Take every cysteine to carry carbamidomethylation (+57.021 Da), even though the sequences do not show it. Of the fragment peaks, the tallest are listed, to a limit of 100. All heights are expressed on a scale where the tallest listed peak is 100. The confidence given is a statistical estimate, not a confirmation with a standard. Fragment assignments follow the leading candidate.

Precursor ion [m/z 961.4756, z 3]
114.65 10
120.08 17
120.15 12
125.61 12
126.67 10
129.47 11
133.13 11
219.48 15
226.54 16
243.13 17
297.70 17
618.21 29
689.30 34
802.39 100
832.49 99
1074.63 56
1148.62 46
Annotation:
y7 832.49
y9 1074.63
b7 689.30
b8 802.39
internal EL 243.13
internal PEDM[Oxidation]E 618.21
imm. F 120.08
Sequences that fit:
* SHHNVGGLPEDM[Oxidation]EFELIEPINTLFK 60%
Observed mass: 2881.405 Da

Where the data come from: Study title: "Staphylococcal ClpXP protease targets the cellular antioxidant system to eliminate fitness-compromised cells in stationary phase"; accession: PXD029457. The sample material stems from Staphylococcus aureus. Proteins were digested with trypsin. Source instrument: Orbitrap Fusion Lumos.